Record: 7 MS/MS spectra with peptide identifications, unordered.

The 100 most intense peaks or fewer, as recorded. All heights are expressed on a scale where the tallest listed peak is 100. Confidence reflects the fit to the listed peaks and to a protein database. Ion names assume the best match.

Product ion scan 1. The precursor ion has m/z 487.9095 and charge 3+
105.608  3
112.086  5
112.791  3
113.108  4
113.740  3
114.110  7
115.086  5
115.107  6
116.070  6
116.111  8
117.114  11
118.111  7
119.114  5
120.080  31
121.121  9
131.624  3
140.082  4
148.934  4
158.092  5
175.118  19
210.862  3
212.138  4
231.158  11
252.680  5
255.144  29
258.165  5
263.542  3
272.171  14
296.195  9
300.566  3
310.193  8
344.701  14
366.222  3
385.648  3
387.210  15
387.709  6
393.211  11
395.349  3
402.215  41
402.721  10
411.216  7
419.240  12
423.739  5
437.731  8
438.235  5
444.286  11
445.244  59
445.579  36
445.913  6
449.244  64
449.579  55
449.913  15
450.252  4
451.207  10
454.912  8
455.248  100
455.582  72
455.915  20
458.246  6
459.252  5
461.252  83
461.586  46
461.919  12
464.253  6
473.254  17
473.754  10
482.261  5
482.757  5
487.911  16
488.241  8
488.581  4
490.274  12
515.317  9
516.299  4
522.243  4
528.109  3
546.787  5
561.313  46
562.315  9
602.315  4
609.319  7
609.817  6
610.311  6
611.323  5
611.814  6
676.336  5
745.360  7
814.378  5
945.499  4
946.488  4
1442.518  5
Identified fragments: y1 (175.118) | y2 (272.171) | y3 (419.240) | y4 (490.274) | y5 (561.313) | y6 (676.336) | b1++ (231.158) | b3++ (310.193) | b5++ (451.207) | b7++ (522.243) | y1-NH3 (158.092) | y2-NH3 (255.144) | y3-NH3 (402.215) | y4-NH3 (473.254) | y7-H3PO4 (745.360) | b2-NH3 (515.317) | b2-NH3++ (258.165) | b4-H3PO4++ (344.701) | b6-H3PO4++ (437.731) | b7-H3PO4 (945.499) | b8-H3PO4++ (546.787) | prec-H3PO4+++ (455.248) | prec+++ (487.911) | imm(R-NH3) (112.086) | reporter ion (113.108) | reporter ion (114.110) | reporter ion (115.107) | reporter ion (116.111) | reporter ion (117.114) | reporter ion (118.111) | reporter ion (119.114) | reporter ion (121.121) | b6-H3PO4++ isotope (438.235) | prec-H3PO4+++ isotope (455.582) | prec-H3PO4+++ 2nd isotope (455.915) | prec+++ isotope (488.241) | y5 isotope (562.315)
Top hit: [iTRAQ8plex]-RASS[Phospho]DAAFPR
Probability correct: 0.98
Other candidates: n/a
Mods: an iTRAQ 8-plex tag on the N-terminus and phosphorylation on S4
Calculated mass: 1460.7080 Da

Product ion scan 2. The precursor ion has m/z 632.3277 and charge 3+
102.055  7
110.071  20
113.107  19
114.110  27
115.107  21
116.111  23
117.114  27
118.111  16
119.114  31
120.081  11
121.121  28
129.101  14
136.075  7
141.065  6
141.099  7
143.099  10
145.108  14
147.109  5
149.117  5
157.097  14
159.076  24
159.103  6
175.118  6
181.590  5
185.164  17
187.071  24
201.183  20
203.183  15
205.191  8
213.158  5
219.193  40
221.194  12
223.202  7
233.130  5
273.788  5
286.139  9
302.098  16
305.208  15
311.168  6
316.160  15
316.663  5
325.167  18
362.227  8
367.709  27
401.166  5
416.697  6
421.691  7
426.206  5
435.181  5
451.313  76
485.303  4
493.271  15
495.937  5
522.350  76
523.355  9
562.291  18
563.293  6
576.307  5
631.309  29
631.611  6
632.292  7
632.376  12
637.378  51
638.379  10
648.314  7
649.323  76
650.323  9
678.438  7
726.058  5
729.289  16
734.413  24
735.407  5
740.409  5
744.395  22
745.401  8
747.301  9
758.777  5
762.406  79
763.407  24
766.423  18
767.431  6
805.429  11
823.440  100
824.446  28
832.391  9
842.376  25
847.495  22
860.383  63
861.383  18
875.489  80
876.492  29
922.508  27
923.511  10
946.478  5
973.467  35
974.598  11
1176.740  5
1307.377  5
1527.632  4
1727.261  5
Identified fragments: y1 (451.313) | y2 (522.350) | y3 (637.378) | y4 (766.423) | y5 (823.440) | y6 (922.508) | b2 (493.271) | b4 (747.301) | b5 (860.383) | b6 (973.467) | y5-H2O (805.429) | b3-H3PO4 (562.291) | b4-H3PO4 (649.323) | b4-H2O (729.289) | b5-H3PO4 (762.406) | b5-H2O (842.376) | b6-H3PO4 (875.489) | a5 (832.391) | int VG-CO (129.101) | int VG (157.097) | int GE-CO (159.076) | int LV-CO (185.164) | int GE (187.071) | int LV (213.158) | int VGE (286.139) | int GED (302.098) | int VGED (401.166) | imm(E) (102.055) | whole tag (305.208) | reporter ion (113.107) | reporter ion (114.110) | reporter ion (115.107) | reporter ion (116.111) | reporter ion (117.114) | reporter ion (118.111) | reporter ion (119.114) | reporter ion (121.121) | y2 isotope (523.355) | b3-H3PO4 isotope (563.293) | y3 isotope (638.379) | b4-H3PO4 isotope (650.323) | b5-H3PO4 isotope (763.407) | y4 isotope (767.431) | y5 isotope (824.446) | b5 isotope (861.383) | b6-H3PO4 isotope (876.492) | y6 isotope (923.511)
Top hit: [iTRAQ8plex]-GMS[Phospho]SLLVGEDAK[iTRAQ8plex]
Probability correct: 0.98
Other candidates: n/a
Mods: an iTRAQ 8-plex tag on the N-terminus, phosphorylation on S3 and an iTRAQ 8-plex tag on K12
Calculated mass: 1893.9732 Da

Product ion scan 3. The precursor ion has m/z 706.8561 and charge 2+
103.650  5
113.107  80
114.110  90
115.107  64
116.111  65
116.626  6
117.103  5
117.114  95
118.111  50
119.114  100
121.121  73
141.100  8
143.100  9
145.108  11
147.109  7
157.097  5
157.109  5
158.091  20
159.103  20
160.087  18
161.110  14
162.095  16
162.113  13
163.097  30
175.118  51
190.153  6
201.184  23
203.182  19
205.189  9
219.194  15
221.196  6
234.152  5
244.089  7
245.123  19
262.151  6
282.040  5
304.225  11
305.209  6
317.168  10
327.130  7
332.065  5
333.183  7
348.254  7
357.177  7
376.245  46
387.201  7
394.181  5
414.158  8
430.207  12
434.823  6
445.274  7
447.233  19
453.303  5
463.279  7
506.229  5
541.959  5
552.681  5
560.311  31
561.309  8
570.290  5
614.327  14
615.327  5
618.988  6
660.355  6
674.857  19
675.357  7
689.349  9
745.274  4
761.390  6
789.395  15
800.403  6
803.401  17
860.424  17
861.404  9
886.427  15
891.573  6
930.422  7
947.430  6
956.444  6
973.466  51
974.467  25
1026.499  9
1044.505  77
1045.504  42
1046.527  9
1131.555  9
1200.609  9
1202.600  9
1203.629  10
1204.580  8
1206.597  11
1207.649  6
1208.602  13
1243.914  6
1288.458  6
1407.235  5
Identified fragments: y1 (175.118) | y2 (262.151) | y3 (333.183) | y4 (447.233) | y5 (560.311) | y6 (689.349) | y7 (803.401) | b1 (376.245) | b2 (463.279) | y1-H2O (157.109) | y1-NH3 (158.091) | y2-NH3 (245.123) | y4-NH3 (430.207) | y8-CH4SO (886.427) | y9-CH4SO (973.466) | b2-H2O (445.274) | b4-CH4SO (660.355) | b5-CH4SO (789.395) | a1 (348.254) | prec-CH4SO++ (674.857) | int NEI (357.177) | whole tag (305.209) | reporter ion (113.107) | reporter ion (114.110) | reporter ion (115.107) | reporter ion (116.111) | reporter ion (117.103) | reporter ion (117.114) | reporter ion (118.111) | reporter ion (119.114) | reporter ion (121.121) | y5 isotope (561.309) | prec-CH4SO++ isotope (675.357) | y9-CH4SO isotope (974.467)
Top hit: [iTRAQ8plex]-ASM[Oxidation]NEINASR
Probability correct: 0.99
Other candidates: n/a
Mods: an iTRAQ 8-plex tag on the N-terminus and oxidation on M3
Calculated mass: 1411.7032 Da

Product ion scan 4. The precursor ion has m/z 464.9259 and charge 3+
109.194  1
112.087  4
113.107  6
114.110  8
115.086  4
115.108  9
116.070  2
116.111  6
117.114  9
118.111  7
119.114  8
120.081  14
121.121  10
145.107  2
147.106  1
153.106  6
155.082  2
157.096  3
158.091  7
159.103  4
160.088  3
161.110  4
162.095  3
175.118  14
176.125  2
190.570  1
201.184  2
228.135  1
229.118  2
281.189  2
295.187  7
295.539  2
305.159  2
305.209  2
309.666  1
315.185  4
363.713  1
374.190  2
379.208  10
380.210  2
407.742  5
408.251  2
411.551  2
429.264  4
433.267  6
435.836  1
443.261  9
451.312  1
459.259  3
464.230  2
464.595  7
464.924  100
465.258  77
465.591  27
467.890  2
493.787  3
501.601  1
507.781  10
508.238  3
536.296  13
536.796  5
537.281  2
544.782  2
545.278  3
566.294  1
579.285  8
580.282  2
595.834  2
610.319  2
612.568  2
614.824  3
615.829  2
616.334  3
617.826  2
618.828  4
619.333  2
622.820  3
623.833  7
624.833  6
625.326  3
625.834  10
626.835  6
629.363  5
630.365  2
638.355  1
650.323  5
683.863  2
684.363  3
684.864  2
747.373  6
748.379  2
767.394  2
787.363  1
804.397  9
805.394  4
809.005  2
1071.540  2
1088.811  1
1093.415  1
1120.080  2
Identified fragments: y1 (175.118) | y3 (379.208) | y5 (579.285) | y6 (650.323) | y7 (747.373) | y7++ (374.190) | y8 (804.397) | b1 (433.267) | b2++ (295.187) | b5++ (407.742) | b6++ (443.261) | b7++ (507.781) | b8++ (536.296) | y1-NH3 (158.091) | y2-NH3 (305.159) | y8-NH3 (787.363) | b3-NH3 (629.363) | b3-NH3++ (315.185) | b4-NH3++ (363.713) | prec+++ (464.924) | int GP (155.082) | imm(R-NH3) (112.087) | whole tag (305.209) | reporter ion (113.107) | reporter ion (114.110) | reporter ion (115.108) | reporter ion (116.111) | reporter ion (117.114) | reporter ion (118.111) | reporter ion (119.114) | reporter ion (121.121) | y3 isotope (380.210) | prec+++ isotope (465.258) | prec+++ 2nd isotope (465.591) | b8++ isotope (536.796) | b3-NH3 isotope (630.365) | y7 isotope (748.379) | y8 isotope (805.394)
Top hit: [iTRAQ8plex]-QRGPAAEGFR
Probability correct: 0.99
Other candidates: n/a
Mods: an iTRAQ 8-plex tag on the N-terminus
Calculated mass: 1391.7577 Da

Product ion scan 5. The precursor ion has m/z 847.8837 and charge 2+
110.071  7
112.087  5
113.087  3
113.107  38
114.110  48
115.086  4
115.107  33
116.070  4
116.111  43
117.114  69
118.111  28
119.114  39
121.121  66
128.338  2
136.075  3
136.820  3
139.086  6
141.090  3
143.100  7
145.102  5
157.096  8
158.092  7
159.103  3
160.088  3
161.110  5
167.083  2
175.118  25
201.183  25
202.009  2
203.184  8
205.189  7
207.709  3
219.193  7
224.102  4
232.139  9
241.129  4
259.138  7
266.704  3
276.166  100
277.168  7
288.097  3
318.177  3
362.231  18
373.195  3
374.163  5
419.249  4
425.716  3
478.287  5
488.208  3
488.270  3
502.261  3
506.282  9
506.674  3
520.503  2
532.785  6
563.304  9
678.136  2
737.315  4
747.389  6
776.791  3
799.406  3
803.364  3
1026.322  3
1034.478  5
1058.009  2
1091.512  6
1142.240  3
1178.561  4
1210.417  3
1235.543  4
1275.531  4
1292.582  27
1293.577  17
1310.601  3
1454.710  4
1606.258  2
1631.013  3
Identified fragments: y1 (175.118) | y2 (276.166) | b1 (362.231) | b2 (419.249) | b3 (506.282) | b4 (563.304) | b6 (747.389) | y1-NH3 (158.092) | y2-NH3 (259.138) | y3-NH3 (374.163) | y4-NH3 (488.208) | y6-H3PO4 (737.315) | y9-H3PO4 (1034.478) | y10-H3PO4 (1091.512) | y12-H3PO4 (1235.543) | b3-H2O (488.270) | a3 (478.287) | imm(R-NH3) (112.087) | imm(Y) (136.075) | reporter ion (113.107) | reporter ion (114.110) | reporter ion (115.107) | reporter ion (116.111) | reporter ion (117.114) | reporter ion (118.111) | reporter ion (119.114) | reporter ion (121.121) | y2 isotope (277.168)
Top hit: [iTRAQ8plex]-GGSGPSLS[Phospho]YNDTR
Probability correct: 0.99
Other candidates: n/a
Mods: an iTRAQ 8-plex tag on the N-terminus and phosphorylation on S8
Calculated mass: 1693.7615 Da

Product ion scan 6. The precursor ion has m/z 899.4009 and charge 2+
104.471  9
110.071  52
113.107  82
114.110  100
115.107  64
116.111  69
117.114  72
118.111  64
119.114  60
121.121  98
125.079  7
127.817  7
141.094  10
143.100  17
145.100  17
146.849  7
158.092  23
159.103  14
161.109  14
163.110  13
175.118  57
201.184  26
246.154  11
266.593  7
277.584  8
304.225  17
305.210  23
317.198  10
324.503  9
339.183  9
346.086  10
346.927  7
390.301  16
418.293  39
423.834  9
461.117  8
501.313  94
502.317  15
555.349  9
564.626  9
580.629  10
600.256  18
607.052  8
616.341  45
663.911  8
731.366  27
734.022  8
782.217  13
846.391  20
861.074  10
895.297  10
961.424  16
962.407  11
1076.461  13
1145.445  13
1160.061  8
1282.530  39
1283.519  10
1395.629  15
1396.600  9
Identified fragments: y1 (175.118) | y2 (246.154) | y3 (317.198) | y5 (501.313) | y6 (616.341) | y7 (731.366) | y8 (846.391) | y9 (961.424) | y10 (1076.461) | b1 (418.293) | b2 (555.349) | y1-NH3 (158.092) | y11-H3PO4 (1145.445) | y12-H3PO4 (1282.530) | b8-H3PO4++ (600.256) | a1 (390.301) | int DDD (346.086) | int DDDD (461.117) | imm(H) (110.071) | whole tag (305.210) | reporter ion (113.107) | reporter ion (114.110) | reporter ion (115.107) | reporter ion (116.111) | reporter ion (117.114) | reporter ion (118.111) | reporter ion (119.114) | reporter ion (121.121) | y5 isotope (502.317)
Top hit: [iTRAQ8plex]-IHS[Phospho]DDDDDLAAAR
Probability correct: 0.99
Other candidates: n/a
Mods: an iTRAQ 8-plex tag on the N-terminus and phosphorylation on S3
Calculated mass: 1796.7885 Da

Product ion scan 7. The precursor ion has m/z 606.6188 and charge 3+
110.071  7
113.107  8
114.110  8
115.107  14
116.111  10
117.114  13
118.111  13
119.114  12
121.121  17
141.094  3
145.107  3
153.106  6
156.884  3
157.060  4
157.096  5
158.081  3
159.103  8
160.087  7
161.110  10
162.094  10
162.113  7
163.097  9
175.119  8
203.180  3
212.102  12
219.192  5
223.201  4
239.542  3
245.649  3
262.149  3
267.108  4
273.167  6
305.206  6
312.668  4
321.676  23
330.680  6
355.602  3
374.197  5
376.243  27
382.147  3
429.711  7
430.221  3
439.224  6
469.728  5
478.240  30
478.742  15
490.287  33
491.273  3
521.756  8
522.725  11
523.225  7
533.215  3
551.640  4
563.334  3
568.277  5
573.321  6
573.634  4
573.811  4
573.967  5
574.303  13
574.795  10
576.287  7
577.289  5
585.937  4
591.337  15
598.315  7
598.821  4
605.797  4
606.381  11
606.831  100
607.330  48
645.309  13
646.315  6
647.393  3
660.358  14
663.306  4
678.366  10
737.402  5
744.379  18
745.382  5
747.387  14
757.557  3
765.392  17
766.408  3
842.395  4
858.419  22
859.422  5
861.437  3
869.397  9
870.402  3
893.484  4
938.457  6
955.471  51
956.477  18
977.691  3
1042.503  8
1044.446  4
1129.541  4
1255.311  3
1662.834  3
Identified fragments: y3 (439.224) | y4 (576.287) | b1 (376.243) | b2 (490.287) | b3 (591.337) | b4 (678.366) | b5 (765.392) | y5-H3PO4 (645.309) | y6-H3PO4 (744.379) | y7-H3PO4 (858.419) | y7-H3PO4++ (429.711) | y8-H3PO4 (955.471) | y8-H3PO4++ (478.240) | y9-H3PO4 (1042.503) | y9-H3PO4++ (521.756) | y10-H3PO4 (1129.541) | b3-H2O (573.321) | b3-NH3 (574.303) | b4-H2O (660.358) | b5-H2O (747.387) | a3 (563.334) | a5 (737.402) | prec-H3PO4+++ (573.967) | int PN (212.102) | imm(H) (110.071) | reporter ion (113.107) | reporter ion (114.110) | reporter ion (115.107) | reporter ion (116.111) | reporter ion (117.114) | reporter ion (118.111) | reporter ion (119.114) | reporter ion (121.121) | y8-H3PO4++ isotope (478.742) | y4 isotope (577.289) | y5-H3PO4 isotope (646.315) | y6-H3PO4 isotope (745.382) | y7-H3PO4 isotope (859.422) | y8-H3PO4 isotope (956.477)
Top hit: [iTRAQ8plex]-ANTSSPNVS[Phospho]HRYT
Probability correct: 0.99
Other candidates: n/a
Mods: an iTRAQ 8-plex tag on the N-terminus and phosphorylation on S9
Calculated mass: 1816.8412 Da

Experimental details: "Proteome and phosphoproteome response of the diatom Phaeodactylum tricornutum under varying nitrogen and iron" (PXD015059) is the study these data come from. The origin of the sample is Phaeodactylum tricornutum. The digestion used trypsin. The mass spectrometer used for acquisition was LTQ Orbitrap Velos.